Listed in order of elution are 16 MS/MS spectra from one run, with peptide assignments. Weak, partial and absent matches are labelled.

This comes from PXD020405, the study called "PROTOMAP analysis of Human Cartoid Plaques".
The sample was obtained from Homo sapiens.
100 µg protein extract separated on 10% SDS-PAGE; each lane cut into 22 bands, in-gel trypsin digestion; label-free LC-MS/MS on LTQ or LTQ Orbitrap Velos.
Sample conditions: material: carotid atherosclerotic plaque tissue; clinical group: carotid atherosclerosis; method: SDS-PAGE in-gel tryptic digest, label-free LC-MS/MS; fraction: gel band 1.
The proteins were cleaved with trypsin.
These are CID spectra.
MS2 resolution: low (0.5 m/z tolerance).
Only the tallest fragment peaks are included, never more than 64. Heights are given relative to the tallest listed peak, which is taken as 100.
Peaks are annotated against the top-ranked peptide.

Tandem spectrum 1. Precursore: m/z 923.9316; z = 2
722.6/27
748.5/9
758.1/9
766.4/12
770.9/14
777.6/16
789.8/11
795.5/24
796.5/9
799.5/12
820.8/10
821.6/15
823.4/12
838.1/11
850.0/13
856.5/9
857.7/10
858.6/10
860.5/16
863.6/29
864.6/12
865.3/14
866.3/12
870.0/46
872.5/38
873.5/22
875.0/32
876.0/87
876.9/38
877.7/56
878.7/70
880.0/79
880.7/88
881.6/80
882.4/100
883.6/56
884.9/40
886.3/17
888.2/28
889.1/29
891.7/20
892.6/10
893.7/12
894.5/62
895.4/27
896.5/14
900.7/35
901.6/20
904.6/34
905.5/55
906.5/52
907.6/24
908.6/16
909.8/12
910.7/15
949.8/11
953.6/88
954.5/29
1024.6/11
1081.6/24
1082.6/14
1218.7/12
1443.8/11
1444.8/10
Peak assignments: 799.5 = y8, 856.5 = y9, 953.6 = y10, 1024.6 = y11, 1081.6 = y12, 1218.7 = y13, 1443.8 = y15, 722.6 = y15++, 758.1 = y16++, 838.1 = y17++, 766.4 = b7, 823.4 = b8, 894.5 = b9, 895.4 = b9 M+1, 954.5 = y10 M+1, 1082.6 = y12 M+1, 1444.8 = y15 M+1
Candidate peptides: {"ATC[+57.0215]APQHGAPGPGPAD[+57.0215]ASK": "likely"}
Neutral mass: 1845.849 Da

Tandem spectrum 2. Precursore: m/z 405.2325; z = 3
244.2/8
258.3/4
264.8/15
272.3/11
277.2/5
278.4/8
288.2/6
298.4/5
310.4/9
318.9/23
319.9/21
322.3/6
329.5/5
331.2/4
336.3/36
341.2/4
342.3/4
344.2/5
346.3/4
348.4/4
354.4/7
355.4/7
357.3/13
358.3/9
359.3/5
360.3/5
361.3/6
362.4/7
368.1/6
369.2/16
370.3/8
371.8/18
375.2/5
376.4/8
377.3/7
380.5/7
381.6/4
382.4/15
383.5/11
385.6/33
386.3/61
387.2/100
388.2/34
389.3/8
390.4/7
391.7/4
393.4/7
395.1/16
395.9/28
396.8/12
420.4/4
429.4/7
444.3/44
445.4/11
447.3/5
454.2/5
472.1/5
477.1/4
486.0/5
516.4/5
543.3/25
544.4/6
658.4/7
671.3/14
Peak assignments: 244.2 = y2, 357.3 = y3, 444.3 = y4, 543.3 = y5, 272.3 = y5++, 658.4 = y6, 671.3 = b6, 336.3 = b6++, 385.6 = b7++, 445.4 = y4 M+1, 544.4 = y5 M+1
Candidate peptides: {"VKGD[+57.0215]VDVSLPK": "unlikely", "VK[+57.0215]GDVDVSLPK": "unlikely", "VKGDVD[+57.0215]VSLPK": "unlikely"}
Neutral mass: 1212.676 Da

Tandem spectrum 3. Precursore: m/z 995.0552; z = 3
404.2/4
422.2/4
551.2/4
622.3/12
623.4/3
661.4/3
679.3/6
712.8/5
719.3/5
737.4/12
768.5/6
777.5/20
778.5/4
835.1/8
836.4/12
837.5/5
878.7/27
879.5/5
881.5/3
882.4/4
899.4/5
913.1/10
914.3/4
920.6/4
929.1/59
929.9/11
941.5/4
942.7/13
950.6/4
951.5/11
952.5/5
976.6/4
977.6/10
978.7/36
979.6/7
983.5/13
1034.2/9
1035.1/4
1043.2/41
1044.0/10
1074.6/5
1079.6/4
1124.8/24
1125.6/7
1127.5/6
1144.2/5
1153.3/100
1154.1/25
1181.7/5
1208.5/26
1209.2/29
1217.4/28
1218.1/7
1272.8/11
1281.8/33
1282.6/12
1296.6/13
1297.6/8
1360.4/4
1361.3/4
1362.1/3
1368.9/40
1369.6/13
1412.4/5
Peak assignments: 622.3 = y5, 737.4 = y6, 836.4 = y7, 951.5 = y8, 1079.6 = y9, 1296.6 = y11, 712.8 = y12++, 777.5 = y13++, 835.1 = y14++, 878.7 = y15++, 929.1 = y16++, 978.7 = y17++, 1043.2 = y18++, 1124.8 = y19++, 1153.3 = y20++, 1217.4 = y21++, 1281.8 = y22++, 1368.9 = y23++, 913.1 = y23+++, 1412.4 = y24++, 422.2 = b3, 551.2 = b4, 679.3 = b5, 899.4 = b7, 1127.5 = b9, 1074.6 = b18++, 1181.7 = b20++, 1034.2 = y18-H2O++, 1272.8 = y22-H2O++, 404.2 = b3-H2O, 882.4 = b7-NH3, 623.4 = y5 M+1, 837.5 = y7 M+1, 952.5 = y8 M+1
Candidate peptides: {"C[+57.0215]SC[+71.0371]EQGYEVTSDEKGC[+57.0215]QDVDEC[+57.0215]ASR": "probable"}
Chemical formula: C114H179N35O51S4 | Precursor mass error: +2.2 ppm | Cleavages seen: 19 of 24 | Neutral mass: 2982.144 Da

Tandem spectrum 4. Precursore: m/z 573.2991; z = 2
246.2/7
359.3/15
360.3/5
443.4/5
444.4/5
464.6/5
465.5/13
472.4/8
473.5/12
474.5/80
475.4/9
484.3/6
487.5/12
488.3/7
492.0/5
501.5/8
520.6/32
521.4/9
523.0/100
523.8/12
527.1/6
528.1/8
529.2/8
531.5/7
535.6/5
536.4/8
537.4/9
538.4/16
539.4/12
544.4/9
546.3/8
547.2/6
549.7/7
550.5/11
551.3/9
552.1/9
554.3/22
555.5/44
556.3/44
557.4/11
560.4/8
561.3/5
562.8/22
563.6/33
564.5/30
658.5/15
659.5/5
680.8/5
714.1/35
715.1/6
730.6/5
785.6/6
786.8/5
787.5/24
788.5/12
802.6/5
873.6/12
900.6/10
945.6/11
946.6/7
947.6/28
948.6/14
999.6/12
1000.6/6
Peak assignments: 246.2 = y2, 359.3 = y3, 472.4 = y4, 658.5 = y5, 787.5 = y6, 947.6 = y7, 474.5 = y7++, 523.0 = y8++, 488.3 = b4, 900.6 = b7, 999.6 = b8, 360.3 = y3 M+1, 659.5 = y5 M+1, 788.5 = y6 M+1, 948.6 = y7 M+1, 1000.6 = b8 M+1
Candidate peptides: {"TPC[+57.0215]EE[+57.0215]ILVK": "likely"}
Neutral mass: 1144.584 Da

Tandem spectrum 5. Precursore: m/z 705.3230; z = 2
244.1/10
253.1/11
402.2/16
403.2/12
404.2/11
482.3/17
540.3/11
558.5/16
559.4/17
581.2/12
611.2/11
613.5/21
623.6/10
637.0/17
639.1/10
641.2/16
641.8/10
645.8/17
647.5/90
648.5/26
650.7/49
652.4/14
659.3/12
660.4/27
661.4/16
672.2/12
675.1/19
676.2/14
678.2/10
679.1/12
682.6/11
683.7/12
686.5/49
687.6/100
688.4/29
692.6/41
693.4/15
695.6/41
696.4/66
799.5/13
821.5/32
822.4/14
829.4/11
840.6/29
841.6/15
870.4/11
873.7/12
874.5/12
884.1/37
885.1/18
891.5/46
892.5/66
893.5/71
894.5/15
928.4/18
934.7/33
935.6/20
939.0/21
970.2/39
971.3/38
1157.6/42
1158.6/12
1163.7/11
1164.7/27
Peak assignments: 482.3 = y3, 581.2 = y4, 652.4 = y5, 799.5 = y6, 870.4 = y7, 1157.6 = y10, 253.1 = b2, 540.3 = b5, 611.2 = b6, 829.4 = b8, 928.4 = b9, 696.4 = precursor-H2O++, 1158.6 = y10 M+1
Candidate peptides: {"DHGETAFAVYD[+57.0215]K": "likely"}
Neutral mass: 1408.631 Da

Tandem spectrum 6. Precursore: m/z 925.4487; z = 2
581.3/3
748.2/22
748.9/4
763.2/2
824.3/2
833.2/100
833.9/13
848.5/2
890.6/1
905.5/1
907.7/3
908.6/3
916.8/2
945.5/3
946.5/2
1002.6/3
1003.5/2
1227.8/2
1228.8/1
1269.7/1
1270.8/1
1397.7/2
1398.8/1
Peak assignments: 581.3 = y5, 945.5 = y9, 748.2 = y15++, 833.2 = y17++, 905.5 = b10, 1269.7 = b14, 946.5 = y9 M+1
Candidate peptides: {"GQP[+15.9949]GPP[+15.9949]GPQGPPGIGYEGR": "unlikely"}
Neutral mass: 1848.883 Da

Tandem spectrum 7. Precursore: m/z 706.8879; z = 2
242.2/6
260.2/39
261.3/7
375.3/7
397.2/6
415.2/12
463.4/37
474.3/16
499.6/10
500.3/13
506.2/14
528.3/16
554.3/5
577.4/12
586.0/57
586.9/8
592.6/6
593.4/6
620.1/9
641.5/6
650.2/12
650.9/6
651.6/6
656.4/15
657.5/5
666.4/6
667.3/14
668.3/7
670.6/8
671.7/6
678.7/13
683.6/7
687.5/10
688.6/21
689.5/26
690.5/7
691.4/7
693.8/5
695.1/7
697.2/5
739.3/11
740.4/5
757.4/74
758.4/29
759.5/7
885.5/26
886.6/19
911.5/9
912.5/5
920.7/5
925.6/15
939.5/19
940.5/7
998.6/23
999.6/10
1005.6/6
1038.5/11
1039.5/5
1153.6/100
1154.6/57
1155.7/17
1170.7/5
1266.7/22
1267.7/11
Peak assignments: 260.2 = y2, 375.3 = y3, 474.3 = y4, 757.4 = y7, 885.5 = y8, 998.6 = y9, 1170.7 = y11, 586.0 = y11++, 415.2 = b4, 528.3 = b5, 656.4 = b6, 939.5 = b9, 1038.5 = b10, 1153.6 = b11, 1266.7 = b12, 242.2 = y2-H2O, 739.3 = y7-H2O, 397.2 = b4-H2O, 500.3 = a5, 911.5 = a9, 657.5 = b6 M+1, 758.4 = y7 M+1, 886.6 = y8 M+1, 940.5 = b9 M+1, 999.6 = y9 M+1, 1039.5 = b10 M+1, 1154.6 = b11 M+1, 1267.7 = b12 M+1
Candidate peptides: {"LEGDLKGPEVDIK": "probable"}
Chemical formula: C62H105N15O22 | Precursor mass error: +3.8 ppm | Cleavages seen: 8 of 12 | Neutral mass: 1411.761 Da

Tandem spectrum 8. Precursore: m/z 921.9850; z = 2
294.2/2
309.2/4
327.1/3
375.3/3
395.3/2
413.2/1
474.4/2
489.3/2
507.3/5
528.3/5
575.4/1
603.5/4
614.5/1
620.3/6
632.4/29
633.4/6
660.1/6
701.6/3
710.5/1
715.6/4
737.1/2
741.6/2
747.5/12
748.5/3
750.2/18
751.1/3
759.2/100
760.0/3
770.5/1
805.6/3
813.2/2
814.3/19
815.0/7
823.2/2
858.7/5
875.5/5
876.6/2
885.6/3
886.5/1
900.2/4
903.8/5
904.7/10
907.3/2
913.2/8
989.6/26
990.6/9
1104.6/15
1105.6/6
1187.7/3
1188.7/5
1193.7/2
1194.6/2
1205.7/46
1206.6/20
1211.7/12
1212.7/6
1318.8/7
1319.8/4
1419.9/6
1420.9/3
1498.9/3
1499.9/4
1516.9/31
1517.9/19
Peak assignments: 375.3 = y3, 474.4 = y4, 575.4 = y5, 632.4 = y6, 747.5 = y7, 875.5 = y8, 989.6 = y9, 1104.6 = y10, 1205.7 = y11, 603.5 = y11++, 1318.8 = y12, 660.1 = y12++, 1419.9 = y13, 1516.9 = y14, 759.2 = y14++, 823.2 = y15++, 327.1 = b3, 1211.7 = b11, 614.5 = y6-H2O, 1187.7 = y11-H2O, 1188.7 = y11-NH3, 1498.9 = y14-H2O, 1499.9 = y14-NH3, 750.2 = y14-H2O++, 309.2 = b3-H2O, 507.3 = b5-H2O, 620.3 = b6-H2O, 1193.7 = b11-H2O, 1194.6 = b11-NH3, 913.2 = precursor-H2O++, 633.4 = y6 M+1, 748.5 = y7 M+1, 876.6 = y8 M+1, 990.6 = y9 M+1, 1105.6 = y10 M+1, 1206.6 = y11 M+1, 1212.7 = b11 M+1, 1319.8 = y12 M+1, 1420.9 = y13 M+1, 1517.9 = y14 M+1
Candidate peptides: {"[+27.9949]-VAQPTITDNKDGTVTVR": "probable"}
Chemical formula: C77H131N23O29 | Precursor mass error: +3.9 ppm | Cleavages seen: 13 of 16 | Neutral mass: 1841.955 Da

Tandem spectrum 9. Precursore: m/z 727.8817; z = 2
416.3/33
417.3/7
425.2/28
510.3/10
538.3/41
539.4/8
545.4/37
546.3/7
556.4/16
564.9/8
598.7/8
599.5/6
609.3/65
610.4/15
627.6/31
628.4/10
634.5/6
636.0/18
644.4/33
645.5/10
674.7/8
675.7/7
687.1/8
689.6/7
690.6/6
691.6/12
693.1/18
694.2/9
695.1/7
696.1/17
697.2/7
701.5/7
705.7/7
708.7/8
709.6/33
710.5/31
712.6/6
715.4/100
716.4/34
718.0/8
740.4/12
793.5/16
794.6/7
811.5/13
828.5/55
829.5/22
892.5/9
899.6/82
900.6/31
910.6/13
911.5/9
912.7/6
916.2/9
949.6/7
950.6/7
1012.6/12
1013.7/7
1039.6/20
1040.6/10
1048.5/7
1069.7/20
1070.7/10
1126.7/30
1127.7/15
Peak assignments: 416.3 = y4, 545.4 = y5, 644.4 = y6, 715.4 = y7, 828.5 = y8, 899.6 = y9, 1012.6 = y10, 1069.7 = y11, 1126.7 = y12, 556.4 = b7, 740.4 = b9, 811.5 = b10, 910.6 = b11, 1039.6 = b12, 425.2 = b6-H2O, 538.3 = b7-H2O, 609.3 = b8-H2O, 793.5 = b10-H2O, 417.3 = y4 M+1, 546.3 = y5 M+1, 610.4 = b8-H2O M+1, 645.5 = y6 M+1, 716.4 = y7 M+1, 794.6 = b10-H2O M+1, 829.5 = y8 M+1, 900.6 = y9 M+1, 911.5 = b11 M+1, 1013.7 = y10 M+1, 1040.6 = b12 M+1, 1070.7 = y11 M+1, 1127.7 = y12 M+1
Candidate peptides: {"EAGAGGLAIAVEGPS[+27.9949]K": "probable"}
Chemical formula: C62H103N17O23 | Precursor mass error: +5.2 ppm | Cleavages seen: 9 of 15 | Neutral mass: 1453.749 Da

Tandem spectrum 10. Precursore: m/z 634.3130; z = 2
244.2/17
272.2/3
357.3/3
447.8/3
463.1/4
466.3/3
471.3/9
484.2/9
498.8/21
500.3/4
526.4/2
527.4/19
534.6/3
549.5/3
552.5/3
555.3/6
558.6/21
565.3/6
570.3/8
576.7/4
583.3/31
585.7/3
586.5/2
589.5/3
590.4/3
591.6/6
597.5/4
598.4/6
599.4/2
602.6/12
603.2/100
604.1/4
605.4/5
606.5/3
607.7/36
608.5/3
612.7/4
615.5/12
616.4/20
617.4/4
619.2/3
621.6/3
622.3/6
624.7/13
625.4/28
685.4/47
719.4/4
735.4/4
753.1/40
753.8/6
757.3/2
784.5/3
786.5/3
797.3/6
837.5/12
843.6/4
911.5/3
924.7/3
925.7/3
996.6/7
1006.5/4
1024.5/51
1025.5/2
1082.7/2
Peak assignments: 357.3 = y3, 471.3 = y4, 570.3 = y5, 685.4 = y6, 784.5 = y7, 996.6 = y9, 498.8 = y9++, 527.4 = y10++, 272.2 = b3, 484.2 = b5, 583.3 = b6, 797.3 = b8, 911.5 = b9, 1024.5 = b10, 466.3 = b5-H2O, 565.3 = b6-H2O, 1006.5 = b10-H2O, 555.3 = a6, 244.2 = y2 or a3, 625.4 = precursor-H2O++, 1025.5 = b10 M+1
Candidate peptides: {"[+27.9949]-GEGPDVDVNLPK": "probable"}
Chemical formula: C54H86N14O21 | Precursor mass error: +1.8 ppm | Cleavages seen: 8 of 11 | Neutral mass: 1266.611 Da

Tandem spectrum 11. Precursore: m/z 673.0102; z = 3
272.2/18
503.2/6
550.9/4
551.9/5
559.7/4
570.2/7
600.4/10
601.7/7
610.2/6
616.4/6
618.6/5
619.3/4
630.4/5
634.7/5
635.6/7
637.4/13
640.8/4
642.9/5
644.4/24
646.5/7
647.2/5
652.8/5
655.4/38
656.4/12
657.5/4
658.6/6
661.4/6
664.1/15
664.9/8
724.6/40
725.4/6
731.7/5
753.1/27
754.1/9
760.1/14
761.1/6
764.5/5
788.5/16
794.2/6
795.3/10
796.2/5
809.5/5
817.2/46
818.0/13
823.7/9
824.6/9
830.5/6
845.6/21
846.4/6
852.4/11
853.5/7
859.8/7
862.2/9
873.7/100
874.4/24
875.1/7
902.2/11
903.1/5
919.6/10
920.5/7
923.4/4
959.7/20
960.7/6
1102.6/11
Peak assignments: 795.3 = y6, 852.4 = y7, 724.6 = y13++, 760.1 = y14++, 817.2 = y15++, 873.7 = y16++, 959.7 = y17++, 272.2 = b2, 570.2 = b5, 796.2 = y6 M+1, 853.5 = y7 M+1
Candidate peptides: {"VD[+57.0215]INAPDVGVQGPDWHLK": "possible"}
Neutral mass: 2016.009 Da

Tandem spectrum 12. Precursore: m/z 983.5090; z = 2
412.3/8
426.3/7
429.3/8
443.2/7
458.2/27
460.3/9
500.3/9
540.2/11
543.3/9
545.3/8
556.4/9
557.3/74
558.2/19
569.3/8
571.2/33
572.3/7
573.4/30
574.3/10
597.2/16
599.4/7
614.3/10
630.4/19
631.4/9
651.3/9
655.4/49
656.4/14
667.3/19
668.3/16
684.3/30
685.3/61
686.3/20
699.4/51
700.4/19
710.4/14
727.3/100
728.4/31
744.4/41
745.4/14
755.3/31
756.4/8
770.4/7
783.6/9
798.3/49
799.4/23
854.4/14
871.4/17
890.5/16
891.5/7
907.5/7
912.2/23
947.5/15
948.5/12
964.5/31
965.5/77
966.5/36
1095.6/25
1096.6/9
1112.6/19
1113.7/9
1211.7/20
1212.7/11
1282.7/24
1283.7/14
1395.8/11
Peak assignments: 429.3 = y4, 655.4 = y6, 770.4 = y7, 871.4 = y8, 1112.6 = y10, 557.3 = y10++, 1211.7 = y11, 1282.7 = y12, 1395.8 = y13, 783.6 = y15++, 912.2 = y18++, 458.2 = b5, 571.2 = b6, 684.3 = b7, 755.3 = b8, 854.4 = b9, 1095.6 = b11, 412.3 = y4-NH3, 964.5 = b10-H2O, 965.5 = b10-NH3, 543.3 = a6, 727.3 = a8, 572.3 = b6 M+1, 756.4 = b8 M+1, 966.5 = b10-NH3 M+1, 1096.6 = b11 M+1, 1113.7 = y10 M+1, 1212.7 = y11 M+1, 1283.7 = y12 M+1
Candidate peptides: {"[+27.9949]-DAGEGLLAVQITDPEGKPK": "likely"}
Neutral mass: 1965.003 Da

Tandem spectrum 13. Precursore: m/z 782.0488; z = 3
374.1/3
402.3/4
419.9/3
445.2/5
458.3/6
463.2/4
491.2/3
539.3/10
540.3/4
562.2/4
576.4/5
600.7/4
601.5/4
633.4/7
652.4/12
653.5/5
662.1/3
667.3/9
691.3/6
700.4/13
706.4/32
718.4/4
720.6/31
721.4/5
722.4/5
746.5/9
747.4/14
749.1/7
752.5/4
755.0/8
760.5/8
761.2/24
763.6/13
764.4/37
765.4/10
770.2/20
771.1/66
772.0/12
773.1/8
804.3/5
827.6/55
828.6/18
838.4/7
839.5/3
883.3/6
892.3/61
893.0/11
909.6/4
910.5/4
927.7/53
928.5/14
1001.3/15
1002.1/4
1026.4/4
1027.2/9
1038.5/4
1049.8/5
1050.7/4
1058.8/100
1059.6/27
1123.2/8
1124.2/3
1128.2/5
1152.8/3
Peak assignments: 402.3 = y3, 539.3 = y4, 652.4 = y5, 909.6 = y8, 1038.5 = y9, 1152.8 = y10, 633.4 = y11++, 720.6 = y12++, 771.1 = y13++, 827.6 = y14++, 892.3 = y15++, 927.7 = y16++, 1001.3 = y17++, 1058.8 = y18++, 706.4 = y18+++, 1123.2 = y19++, 491.2 = b4, 562.2 = b5, 691.3 = b6, 804.3 = b7, 718.4 = b12++, 540.3 = y4 M+1, 653.5 = y5 M+1
Candidate peptides: {"VEDM[+15.9949]AELTC[+71.0371]LNEASVLHNLR": "probable"}
Chemical formula: C97H162N28O35S2 | Precursor mass error: +2.0 ppm | Cleavages seen: 15 of 19 | Neutral mass: 2343.125 Da

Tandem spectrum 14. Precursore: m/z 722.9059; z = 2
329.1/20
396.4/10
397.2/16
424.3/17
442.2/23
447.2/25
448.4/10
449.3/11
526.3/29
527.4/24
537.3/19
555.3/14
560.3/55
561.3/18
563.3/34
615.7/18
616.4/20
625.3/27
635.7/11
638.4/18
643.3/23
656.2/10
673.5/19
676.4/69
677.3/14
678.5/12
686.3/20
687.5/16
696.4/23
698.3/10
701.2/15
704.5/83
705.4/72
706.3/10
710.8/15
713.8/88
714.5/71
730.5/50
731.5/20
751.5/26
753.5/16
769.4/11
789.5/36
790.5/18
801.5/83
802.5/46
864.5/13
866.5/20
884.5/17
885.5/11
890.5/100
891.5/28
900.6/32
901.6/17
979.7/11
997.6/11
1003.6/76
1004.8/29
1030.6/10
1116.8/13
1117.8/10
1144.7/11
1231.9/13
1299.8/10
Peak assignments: 449.3 = y4, 563.3 = y5, 676.4 = y6, 789.5 = y7, 890.5 = y8, 1003.6 = y9, 1116.8 = y10, 616.4 = y11++, 329.1 = b3, 442.2 = b4, 555.3 = b5, 769.4 = b7, 424.3 = b4-H2O, 537.3 = b5-H2O, 638.4 = b6-H2O, 751.5 = b7-H2O, 864.5 = b8-H2O, 979.7 = b9-NH3, 713.8 = precursor-H2O++, 677.3 = y6 M+1, 790.5 = y7 M+1, 891.5 = y8 M+1, 1004.8 = y9 M+1, 1117.8 = y10 M+1
Candidate peptides: {"[+27.9949]-KGDILTLLNSTNK": "likely"}
Neutral mass: 1443.797 Da

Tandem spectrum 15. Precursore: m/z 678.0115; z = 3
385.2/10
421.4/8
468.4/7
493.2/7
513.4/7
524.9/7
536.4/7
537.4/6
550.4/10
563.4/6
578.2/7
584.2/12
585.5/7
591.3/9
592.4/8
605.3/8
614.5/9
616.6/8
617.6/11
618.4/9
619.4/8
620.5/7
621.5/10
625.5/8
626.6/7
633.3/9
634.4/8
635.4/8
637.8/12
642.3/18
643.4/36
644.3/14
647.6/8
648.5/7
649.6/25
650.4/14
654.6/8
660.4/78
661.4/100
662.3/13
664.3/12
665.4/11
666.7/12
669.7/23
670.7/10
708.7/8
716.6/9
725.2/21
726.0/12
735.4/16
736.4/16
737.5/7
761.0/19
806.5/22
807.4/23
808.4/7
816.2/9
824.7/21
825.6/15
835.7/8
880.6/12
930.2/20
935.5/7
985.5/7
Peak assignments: 421.4 = y3, 536.4 = y4, 664.3 = y5, 735.4 = y6, 725.2 = y13++, 824.7 = y15++, 385.2 = b4, 513.4 = b5, 584.2 = b6, 985.5 = b10, 493.2 = b10++, 649.6 = b13++, 643.4 = a7, 806.5 = y7 or b16++
Candidate peptides: {"[+27.9949]-GSLVQASEANLQAAQDFVR": "likely", "GS[+27.9949]LVQASEANLQAAQDFVR": "unlikely"}
Neutral mass: 2031.013 Da

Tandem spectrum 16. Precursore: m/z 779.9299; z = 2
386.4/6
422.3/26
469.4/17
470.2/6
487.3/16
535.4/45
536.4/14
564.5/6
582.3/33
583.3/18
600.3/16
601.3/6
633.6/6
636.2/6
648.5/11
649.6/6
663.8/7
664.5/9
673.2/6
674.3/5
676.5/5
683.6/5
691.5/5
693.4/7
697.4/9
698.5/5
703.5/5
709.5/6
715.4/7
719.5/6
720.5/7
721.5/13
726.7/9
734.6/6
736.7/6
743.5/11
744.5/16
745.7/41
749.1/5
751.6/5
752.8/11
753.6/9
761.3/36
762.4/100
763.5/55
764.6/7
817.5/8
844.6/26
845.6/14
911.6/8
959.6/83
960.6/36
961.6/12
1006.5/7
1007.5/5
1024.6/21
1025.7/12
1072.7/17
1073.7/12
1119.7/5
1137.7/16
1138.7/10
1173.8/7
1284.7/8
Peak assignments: 422.3 = y3, 535.4 = y4, 648.5 = y5, 844.6 = y7, 959.6 = y8, 1072.7 = y9, 1173.8 = y10, 673.2 = y12++, 386.4 = b4, 487.3 = b5, 600.3 = b6, 715.4 = b7, 911.6 = b9, 1024.6 = b10, 1137.7 = b11, 1284.7 = b12, 469.4 = b5-H2O, 582.3 = b6-H2O, 697.4 = b7-H2O, 1006.5 = b10-H2O, 1119.7 = b11-H2O, 536.4 = y4 M+1, 601.3 = b6 M+1, 649.6 = y5 M+1, 698.5 = b7-H2O M+1, 845.6 = y7 M+1, 960.6 = y8 M+1, 1025.7 = b10 M+1, 1073.7 = y9 M+1, 1138.7 = b11 M+1
Candidate peptides: {"[+27.9949]-SVGNTIDPVILFQK": "likely", "S[+27.9949]VGNTIDPVILFQK": "unlikely"}
Neutral mass: 1557.845 Da